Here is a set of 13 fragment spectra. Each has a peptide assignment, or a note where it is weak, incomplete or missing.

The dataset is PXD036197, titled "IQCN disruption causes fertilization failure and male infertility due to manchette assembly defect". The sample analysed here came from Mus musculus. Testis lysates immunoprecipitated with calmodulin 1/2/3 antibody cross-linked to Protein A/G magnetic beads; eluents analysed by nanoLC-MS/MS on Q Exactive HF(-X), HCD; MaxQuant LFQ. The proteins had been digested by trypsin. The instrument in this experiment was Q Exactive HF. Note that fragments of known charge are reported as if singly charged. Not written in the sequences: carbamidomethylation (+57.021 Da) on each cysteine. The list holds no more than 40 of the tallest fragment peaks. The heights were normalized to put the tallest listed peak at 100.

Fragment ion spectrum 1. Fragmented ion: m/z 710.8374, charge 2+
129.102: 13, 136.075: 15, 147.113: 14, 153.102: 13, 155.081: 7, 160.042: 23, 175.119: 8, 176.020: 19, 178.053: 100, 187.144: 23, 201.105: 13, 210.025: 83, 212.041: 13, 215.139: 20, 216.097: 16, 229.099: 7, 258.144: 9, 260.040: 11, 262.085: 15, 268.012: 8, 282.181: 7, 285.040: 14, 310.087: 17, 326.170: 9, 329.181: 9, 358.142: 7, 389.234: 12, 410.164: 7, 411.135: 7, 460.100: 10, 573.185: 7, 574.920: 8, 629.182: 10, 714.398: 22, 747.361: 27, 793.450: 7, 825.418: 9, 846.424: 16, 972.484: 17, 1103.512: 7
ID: YGPMEEPQ[+0.9840]VIEK, probability 0.85; or something else, probability 0.15
PTMs: deamidation on Q8; Precursor mass error: +0.7 ppm; Observed mass: 1419.660 Da; Order not shown by the fragments: Y1-P3, P7-V9, I10-E11
Interpreted peaks:
m/z 129.10: y1-H2O
m/z 136.08: Y immonium
m/z 147.11: y1
m/z 258.14: y2-H2O
m/z 389.23: y3
m/z 714.40: y6
m/z 825.42: y7-H2O
m/z 972.48: y8
m/z 1103.51: y9

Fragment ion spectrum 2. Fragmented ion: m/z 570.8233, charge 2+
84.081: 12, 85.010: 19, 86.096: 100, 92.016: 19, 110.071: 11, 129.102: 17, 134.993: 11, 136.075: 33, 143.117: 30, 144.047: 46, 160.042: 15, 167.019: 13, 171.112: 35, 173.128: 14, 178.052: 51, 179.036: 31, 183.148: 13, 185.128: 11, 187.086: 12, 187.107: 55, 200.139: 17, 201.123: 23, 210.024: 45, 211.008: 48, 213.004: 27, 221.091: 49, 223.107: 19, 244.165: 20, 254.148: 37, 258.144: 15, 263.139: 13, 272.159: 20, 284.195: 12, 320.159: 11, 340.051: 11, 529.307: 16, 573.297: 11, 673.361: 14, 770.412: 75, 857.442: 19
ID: AVISPGSPSLGR, probability 0.85; or something else, probability 0.15
PTMs: none; Precursor mass error: +1.9 ppm; Observed mass: 1139.632 Da; Order not shown by the fragments: A1-V2, G6-S7, P8-R12
Interpreted peaks:
m/z 86.10: L/I immonium
m/z 143.12: a2
m/z 171.11: b2
m/z 258.14: internal SLG
m/z 284.20: b3
m/z 529.31: y5
m/z 673.36: y7
m/z 770.41: y8
m/z 857.44: y9

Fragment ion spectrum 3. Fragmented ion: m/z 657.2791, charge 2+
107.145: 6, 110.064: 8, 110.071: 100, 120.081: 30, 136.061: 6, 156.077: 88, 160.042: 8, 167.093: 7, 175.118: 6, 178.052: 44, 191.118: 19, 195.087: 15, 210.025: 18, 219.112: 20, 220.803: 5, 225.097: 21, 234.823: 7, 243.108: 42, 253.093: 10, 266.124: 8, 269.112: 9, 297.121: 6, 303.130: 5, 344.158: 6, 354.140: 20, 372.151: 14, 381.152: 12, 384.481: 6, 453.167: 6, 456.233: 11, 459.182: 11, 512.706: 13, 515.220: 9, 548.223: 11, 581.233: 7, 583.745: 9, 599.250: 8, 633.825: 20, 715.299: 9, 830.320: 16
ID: FAAGHDAEGSQSH, probability 0.99
PTMs: none; Precursor mass error: +0.3 ppm; Observed mass: 1312.544 Da; Order not shown by the fragments: G4-H5, A7-E8, G9-Q11
Interpreted peaks:
m/z 110.07: H immonium
m/z 120.08: F immonium
m/z 156.08: y1
m/z 167.09: internal GH-CO
m/z 191.12: a2
m/z 195.09: internal GH
m/z 219.11: b2
m/z 225.10: y2-H2O
m/z 243.11: y2
m/z 253.09: internal HD
m/z 266.12: internal AGH
m/z 303.13: internal SQS
m/z 354.14: y3-NH3
m/z 381.15: internal AGHD
m/z 512.71: y10^2
m/z 515.22: y5
m/z 548.22: y11^2
m/z 583.75: y12^2
m/z 599.25: b6
m/z 715.30: y7
m/z 830.32: y8

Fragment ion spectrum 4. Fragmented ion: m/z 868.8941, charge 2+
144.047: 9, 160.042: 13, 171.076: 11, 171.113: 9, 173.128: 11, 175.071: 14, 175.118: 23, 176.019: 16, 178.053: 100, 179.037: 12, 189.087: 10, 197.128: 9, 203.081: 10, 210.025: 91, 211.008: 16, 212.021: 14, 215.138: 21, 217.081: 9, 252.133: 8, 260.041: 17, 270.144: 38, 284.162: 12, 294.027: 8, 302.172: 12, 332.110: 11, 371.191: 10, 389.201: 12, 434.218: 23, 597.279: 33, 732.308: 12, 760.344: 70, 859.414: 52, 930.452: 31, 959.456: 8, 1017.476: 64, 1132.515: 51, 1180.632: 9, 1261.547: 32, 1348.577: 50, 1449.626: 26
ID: SSLTSEDTAIYYCAR, probability 0.99
PTMs: only the fixed ones; Precursor mass error: +0.8 ppm; Observed mass: 1735.774 Da; Order not shown by the fragments: E6-D7, T8-I10, Y11-A14
Interpreted peaks:
m/z 175.07: b2
m/z 175.12: y1
m/z 270.14: b3-H2O
m/z 284.16: internal SLT-H2O
m/z 302.17: internal SLT
m/z 371.19: b4-H2O
m/z 389.20: b4
m/z 732.31: y5
m/z 1017.48: y8
m/z 1261.55: y10
m/z 1348.58: y11
m/z 1449.63: y12

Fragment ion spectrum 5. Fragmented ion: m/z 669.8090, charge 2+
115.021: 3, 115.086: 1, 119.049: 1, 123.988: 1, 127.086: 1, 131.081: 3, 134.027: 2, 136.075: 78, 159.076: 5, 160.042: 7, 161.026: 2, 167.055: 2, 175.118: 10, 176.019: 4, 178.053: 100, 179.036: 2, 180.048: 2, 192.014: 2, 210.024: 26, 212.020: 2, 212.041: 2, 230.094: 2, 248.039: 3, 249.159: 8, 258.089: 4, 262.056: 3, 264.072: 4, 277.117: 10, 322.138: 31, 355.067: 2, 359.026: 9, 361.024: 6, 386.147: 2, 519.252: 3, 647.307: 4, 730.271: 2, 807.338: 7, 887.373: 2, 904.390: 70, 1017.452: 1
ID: SAYIPCQTQDR, probability 0.99
PTMs: only the fixed ones; Precursor mass error: +0.0 ppm; Observed mass: 1337.603 Da; Order not shown by the fragments: S1-A2, T8-D10
Interpreted peaks:
m/z 131.08: a2
m/z 136.08: Y immonium
m/z 159.08: b2
m/z 175.12: y1
m/z 230.09: internal PC-CO
m/z 258.09: internal PC
m/z 322.14: b3
m/z 386.15: internal PCQ
m/z 519.25: y4
m/z 647.31: y5
m/z 807.34: y6
m/z 904.39: y7

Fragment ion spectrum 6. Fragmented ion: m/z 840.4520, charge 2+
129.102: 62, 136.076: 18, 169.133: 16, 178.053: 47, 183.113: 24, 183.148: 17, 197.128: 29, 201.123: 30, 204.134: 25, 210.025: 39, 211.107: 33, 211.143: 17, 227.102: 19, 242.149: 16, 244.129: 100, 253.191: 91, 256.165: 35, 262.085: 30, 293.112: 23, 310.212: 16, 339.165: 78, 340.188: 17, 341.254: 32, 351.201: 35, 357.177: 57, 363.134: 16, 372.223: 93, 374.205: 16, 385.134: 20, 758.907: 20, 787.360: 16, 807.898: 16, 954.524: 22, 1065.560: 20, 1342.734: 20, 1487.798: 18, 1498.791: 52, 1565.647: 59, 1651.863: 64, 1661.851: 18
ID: EVQLQQSGPELVKPGA, probability 0.90
PTMs: none; Precursor mass error: +0.3 ppm; Observed mass: 1678.889 Da; Order not shown by the fragments: E1-Q3, L4-Q6, S7-V12, P14-A16
Interpreted peaks:
m/z 201.12: a2
m/z 211.11: b2-H2O
m/z 244.13: y3
m/z 339.17: b3-H2O
m/z 340.19: internal PEL
m/z 341.25: internal LVK
m/z 357.18: b3
m/z 372.22: y4
m/z 758.91: b14-NH3^2
m/z 954.52: y10
m/z 1065.56: y11-NH3

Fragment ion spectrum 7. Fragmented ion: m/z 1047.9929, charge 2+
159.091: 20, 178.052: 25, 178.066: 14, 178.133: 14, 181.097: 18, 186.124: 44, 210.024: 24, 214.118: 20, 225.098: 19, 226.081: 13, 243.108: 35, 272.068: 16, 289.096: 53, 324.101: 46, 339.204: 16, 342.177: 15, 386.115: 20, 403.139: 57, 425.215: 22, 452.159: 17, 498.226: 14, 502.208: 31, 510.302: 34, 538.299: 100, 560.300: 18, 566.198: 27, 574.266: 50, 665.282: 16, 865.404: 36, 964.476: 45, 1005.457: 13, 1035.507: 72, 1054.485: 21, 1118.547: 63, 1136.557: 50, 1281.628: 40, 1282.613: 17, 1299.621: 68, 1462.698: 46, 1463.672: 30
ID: ISSLHPDDVATYYCQNVL, probability 0.90
PTMs: only the fixed ones; Precursor mass error: -0.7 ppm; Observed mass: 2093.971 Da; Order not shown by the fragments: I1-H5, P6-D8, Y13-L18
Interpreted peaks:
m/z 186.12: internal NV-CO
m/z 214.12: internal NV
m/z 243.11: internal QN
m/z 289.10: internal CQ
m/z 324.10: internal YC
m/z 342.18: internal QNV
m/z 403.14: internal CQN
m/z 425.22: internal SSLH
m/z 452.16: internal YCQ
m/z 502.21: internal CQNV
m/z 510.30: a5
m/z 538.30: b5
m/z 865.40: b8
m/z 964.48: b9
m/z 1035.51: b10
m/z 1118.55: b11-H2O
m/z 1136.56: b11
m/z 1299.62: b12

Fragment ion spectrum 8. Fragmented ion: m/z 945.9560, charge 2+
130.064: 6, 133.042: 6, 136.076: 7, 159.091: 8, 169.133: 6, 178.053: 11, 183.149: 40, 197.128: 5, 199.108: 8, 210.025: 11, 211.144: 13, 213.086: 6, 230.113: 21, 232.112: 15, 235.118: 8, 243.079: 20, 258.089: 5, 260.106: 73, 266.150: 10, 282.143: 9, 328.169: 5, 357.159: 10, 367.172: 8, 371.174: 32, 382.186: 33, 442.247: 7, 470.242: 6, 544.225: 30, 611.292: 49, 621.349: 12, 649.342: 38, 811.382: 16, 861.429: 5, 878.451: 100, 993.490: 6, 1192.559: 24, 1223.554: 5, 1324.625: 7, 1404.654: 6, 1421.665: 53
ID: VCPLPTTEDPGLPFHPN, probability 0.99
PTMs: only the fixed ones; Precursor mass error: -0.4 ppm; Observed mass: 1889.897 Da; Order not shown by the fragments: V1-C2, T7-D9, P10-L12, P13-F14, P16-N17
Interpreted peaks:
m/z 133.04: C(cam) immonium
m/z 183.15: internal PL-CO
m/z 199.11: internal PT
m/z 211.14: internal PL
m/z 213.09: y2-NH3
m/z 230.11: y2
m/z 232.11: a2
m/z 235.12: internal HP
m/z 258.09: internal CP
m/z 260.11: b2
m/z 357.16: b3
m/z 367.17: y3
m/z 371.17: internal CPL
m/z 382.19: internal PFH
m/z 442.25: a4
m/z 470.24: b4
m/z 544.23: internal PTTED
m/z 611.29: y5
m/z 649.34: internal PGLPFH
m/z 861.43: y8-NH3
m/z 878.45: y8
m/z 1223.55: y11
m/z 1324.63: y12
m/z 1421.67: y13

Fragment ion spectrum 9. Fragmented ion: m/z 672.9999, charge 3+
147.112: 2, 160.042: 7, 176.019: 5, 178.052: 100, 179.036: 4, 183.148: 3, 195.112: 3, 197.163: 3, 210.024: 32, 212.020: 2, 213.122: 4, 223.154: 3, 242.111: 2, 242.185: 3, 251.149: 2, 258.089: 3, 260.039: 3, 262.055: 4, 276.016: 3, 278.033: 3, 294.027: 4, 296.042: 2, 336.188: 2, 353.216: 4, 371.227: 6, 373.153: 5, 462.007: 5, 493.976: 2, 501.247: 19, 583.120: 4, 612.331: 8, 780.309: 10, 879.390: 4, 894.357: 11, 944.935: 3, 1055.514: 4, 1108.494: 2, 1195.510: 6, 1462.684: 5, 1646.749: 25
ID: not identified
Observed mass: 2015.978 Da

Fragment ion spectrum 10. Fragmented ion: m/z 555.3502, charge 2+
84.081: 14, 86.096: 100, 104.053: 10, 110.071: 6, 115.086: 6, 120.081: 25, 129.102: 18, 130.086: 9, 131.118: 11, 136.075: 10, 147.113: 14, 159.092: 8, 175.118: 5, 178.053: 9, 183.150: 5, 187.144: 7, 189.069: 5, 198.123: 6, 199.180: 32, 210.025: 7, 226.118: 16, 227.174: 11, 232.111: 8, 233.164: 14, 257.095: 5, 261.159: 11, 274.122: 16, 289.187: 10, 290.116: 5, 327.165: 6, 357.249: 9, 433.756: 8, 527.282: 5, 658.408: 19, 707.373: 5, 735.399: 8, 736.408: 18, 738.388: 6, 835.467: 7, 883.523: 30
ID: LIPQTLSPLK, probability 0.60; or something else, probability 0.40
Observed mass: 1108.686 Da
Interpreted peaks:
m/z 84.08: K-NH3 immonium
m/z 86.10: L/I immonium
m/z 129.10: y1-H2O
m/z 130.09: y1-NH3
m/z 147.11: y1
m/z 198.12: internal PQ-CO
m/z 199.18: a2
m/z 226.12: internal PQ
m/z 227.17: b2
m/z 327.17: internal PQT
m/z 357.25: y3
m/z 433.76: y8-NH3^2
m/z 527.28: internal PQTLS
m/z 658.41: y6
m/z 883.52: y8

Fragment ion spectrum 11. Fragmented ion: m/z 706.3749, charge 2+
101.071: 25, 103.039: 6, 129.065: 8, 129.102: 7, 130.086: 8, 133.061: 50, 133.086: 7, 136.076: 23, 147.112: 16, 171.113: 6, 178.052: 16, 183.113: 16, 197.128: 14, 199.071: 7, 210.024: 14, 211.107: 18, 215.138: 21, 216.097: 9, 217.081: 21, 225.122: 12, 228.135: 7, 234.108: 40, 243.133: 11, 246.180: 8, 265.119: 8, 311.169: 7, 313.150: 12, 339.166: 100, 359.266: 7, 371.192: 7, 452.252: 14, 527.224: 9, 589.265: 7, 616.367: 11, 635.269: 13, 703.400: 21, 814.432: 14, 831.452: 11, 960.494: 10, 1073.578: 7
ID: EVQLQ[-17.0265]QSGAELVK, probability 0.60; or EVQLQQ[-17.0265]SGAELVK, probability 0.10; or something else, probability 0.30
Observed mass: 1410.735 Da
Interpreted peaks, taking the likeliest candidate:
m/z 101.07: Q immonium
m/z 129.10: y1-H2O
m/z 130.09: y1-NH3
m/z 147.11: y1
m/z 211.11: b2-H2O
m/z 216.10: internal SGA
m/z 246.18: y2
m/z 339.17: b3-H2O
m/z 359.27: y3
m/z 371.19: internal GAEL
m/z 452.25: b4-H2O
m/z 616.37: y6
m/z 703.40: y7
m/z 814.43: y8-NH3
m/z 831.45: y8

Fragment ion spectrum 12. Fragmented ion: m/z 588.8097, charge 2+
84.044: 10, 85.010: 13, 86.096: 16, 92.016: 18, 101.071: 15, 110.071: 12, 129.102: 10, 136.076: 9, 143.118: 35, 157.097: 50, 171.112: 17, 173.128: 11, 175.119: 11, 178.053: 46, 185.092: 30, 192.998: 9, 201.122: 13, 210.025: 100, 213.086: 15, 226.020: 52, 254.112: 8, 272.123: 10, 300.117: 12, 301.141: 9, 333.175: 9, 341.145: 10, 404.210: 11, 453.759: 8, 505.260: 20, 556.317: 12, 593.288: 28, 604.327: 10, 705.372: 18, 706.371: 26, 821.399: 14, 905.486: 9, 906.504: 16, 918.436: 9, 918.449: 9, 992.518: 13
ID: SPSSLTVTAGEK, probability 0.99
PTMs: none; Precursor mass error: +1.2 ppm; Observed mass: 1175.605 Da; Order not shown by the fragments: S1-P2, S4-L5, G10-K12
Interpreted peaks:
m/z 84.04: E-H2O immonium
m/z 86.10: L/I immonium
m/z 129.10: y1-H2O
m/z 157.10: a2
m/z 185.09: b2
m/z 254.11: b3-H2O
m/z 272.12: b3
m/z 333.18: y3
m/z 341.15: b4-H2O
m/z 404.21: y4
m/z 505.26: y5
m/z 604.33: y6
m/z 705.37: y7
m/z 905.49: y9
m/z 992.52: y10

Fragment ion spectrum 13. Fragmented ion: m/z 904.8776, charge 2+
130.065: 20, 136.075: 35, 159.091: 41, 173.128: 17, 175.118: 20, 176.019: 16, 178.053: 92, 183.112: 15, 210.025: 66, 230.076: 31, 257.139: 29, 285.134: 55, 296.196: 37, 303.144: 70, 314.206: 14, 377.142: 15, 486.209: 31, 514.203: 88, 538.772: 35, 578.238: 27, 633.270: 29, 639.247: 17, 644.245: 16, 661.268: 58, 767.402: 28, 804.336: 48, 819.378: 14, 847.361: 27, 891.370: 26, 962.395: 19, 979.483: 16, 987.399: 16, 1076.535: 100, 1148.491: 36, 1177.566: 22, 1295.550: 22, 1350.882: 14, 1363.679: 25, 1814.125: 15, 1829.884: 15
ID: DNFHFWASPEGSMHF, probability 0.99
PTMs: none; Precursor mass error: -0.4 ppm; Observed mass: 1807.741 Da; Order not shown by the fragments: D1-N2, P9-E10, G11-M13, H14-F15
Interpreted peaks:
m/z 159.09: W immonium
m/z 230.08: b2
m/z 285.13: y2-H2O
m/z 303.14: y2
m/z 377.14: b3
m/z 486.21: a4
m/z 514.20: b4
m/z 578.24: y5
m/z 644.25: b5-NH3
m/z 661.27: b5
m/z 804.34: y7
m/z 847.36: b6
m/z 891.37: y8
m/z 962.40: y9
m/z 987.40: b8-H2O
m/z 1148.49: y10
m/z 1295.55: y11